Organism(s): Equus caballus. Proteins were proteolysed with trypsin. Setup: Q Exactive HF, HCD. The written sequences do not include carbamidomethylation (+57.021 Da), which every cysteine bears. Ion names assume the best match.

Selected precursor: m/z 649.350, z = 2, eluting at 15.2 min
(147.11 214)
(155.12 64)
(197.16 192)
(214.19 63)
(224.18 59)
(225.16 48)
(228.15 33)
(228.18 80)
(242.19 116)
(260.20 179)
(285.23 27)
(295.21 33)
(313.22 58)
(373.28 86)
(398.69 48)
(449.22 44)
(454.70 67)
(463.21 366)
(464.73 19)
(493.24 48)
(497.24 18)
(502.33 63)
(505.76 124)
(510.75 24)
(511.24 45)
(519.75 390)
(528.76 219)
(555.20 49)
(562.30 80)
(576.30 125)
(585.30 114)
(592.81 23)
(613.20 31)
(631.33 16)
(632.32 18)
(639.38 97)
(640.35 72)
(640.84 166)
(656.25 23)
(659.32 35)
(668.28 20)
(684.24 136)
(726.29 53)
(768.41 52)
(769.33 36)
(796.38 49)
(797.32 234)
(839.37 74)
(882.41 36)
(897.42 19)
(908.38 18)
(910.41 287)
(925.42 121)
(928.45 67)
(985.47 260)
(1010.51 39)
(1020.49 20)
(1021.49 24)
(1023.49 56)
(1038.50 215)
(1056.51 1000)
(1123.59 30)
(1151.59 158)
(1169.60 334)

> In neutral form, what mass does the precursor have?
Result 1296.685 Da; calc: (m/z − 1.00728) × 2.

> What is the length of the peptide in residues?
A total of 11 residues.

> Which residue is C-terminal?
Lysine, K.

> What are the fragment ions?
m/z 147.11: y(1)
m/z 260.20: y(2)
m/z 373.28: y(3)
m/z 639.38: y(5)
m/z 928.45: y(7)
m/z 464.73: y(7)^2
m/z 985.47: y(8)
m/z 493.24: y(8)^2
m/z 1056.51: y(9)
m/z 528.76: y(9)^2
m/z 1169.60: y(10)
m/z 585.30: y(10)^2
m/z 242.19: b(2)
m/z 313.22: b(3)
m/z 659.32: b(6)
m/z 796.38: b(7)
m/z 398.69: b(7)^2
m/z 925.42: b(8)
m/z 463.21: b(8)^2
m/z 1038.50: b(9)
m/z 519.75: b(9)^2
m/z 1151.59: b(10)
m/z 576.30: b(10)^2
m/z 224.18: b(2)-H2O
m/z 225.16: b(2)-NH3
m/z 295.21: b(3)-H2O
m/z 454.70: b(8)-NH3^2
m/z 1020.49: b(9)-H2O
m/z 510.75: b(9)-H2O^2
m/z 511.24: b(9)-NH3^2
m/z 214.19: a(2)
m/z 285.23: a(3)
m/z 631.33: a(6)
m/z 897.42: a(8)
m/z 1010.51: a(9)
m/z 1123.59: a(10)
m/z 640.35: parent-H2O^2
m/z 640.84: parent-NH3^2
m/z 1021.49: b(9)-H2O iso1

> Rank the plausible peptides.
KIAGCEHELLK (firm)